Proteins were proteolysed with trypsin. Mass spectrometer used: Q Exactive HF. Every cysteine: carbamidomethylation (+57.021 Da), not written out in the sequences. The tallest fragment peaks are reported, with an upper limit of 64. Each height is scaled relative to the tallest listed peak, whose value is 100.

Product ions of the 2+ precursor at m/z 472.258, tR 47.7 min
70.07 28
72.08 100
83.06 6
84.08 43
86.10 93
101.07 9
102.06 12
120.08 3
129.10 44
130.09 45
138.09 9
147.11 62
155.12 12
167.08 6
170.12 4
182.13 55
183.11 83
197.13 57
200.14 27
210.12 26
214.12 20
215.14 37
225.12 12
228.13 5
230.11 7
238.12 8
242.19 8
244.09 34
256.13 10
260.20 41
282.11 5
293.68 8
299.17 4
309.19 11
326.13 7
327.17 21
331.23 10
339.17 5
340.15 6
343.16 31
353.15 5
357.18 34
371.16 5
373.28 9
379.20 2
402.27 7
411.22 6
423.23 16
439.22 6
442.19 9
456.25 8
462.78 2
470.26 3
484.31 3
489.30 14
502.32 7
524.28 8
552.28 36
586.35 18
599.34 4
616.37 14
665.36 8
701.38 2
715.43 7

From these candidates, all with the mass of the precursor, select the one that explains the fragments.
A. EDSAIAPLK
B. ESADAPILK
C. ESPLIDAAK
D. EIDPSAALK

D
A count of matched b and y ions gives 2 for A, 3 for B, 1 for C and 8 for D.

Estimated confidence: secure
Annotated peaks: 147.11 -> y1 | 260.20 -> y2 | 331.23 -> y3 | 402.27 -> y4 | 489.30 -> y5 | 586.35 -> y6 | 293.68 -> y6^2 | 701.38 -> y7 | 129.10 -> y1-H2O | 130.09 -> y1-NH3 | 242.19 -> y2-H2O | 225.12 -> b2-H2O | 340.15 -> b3-H2O | 102.06 -> a1 | 215.14 -> a2 | 230.11 -> int(SAA) | 238.12 -> int(PSA-H2O) | 256.13 -> int(PSA) | 327.17 -> int(PSAA) | 371.16 -> int(DPSA) | 70.07 -> imm. P | 84.08 -> imm. K-NH3 | 86.10 -> imm. L/I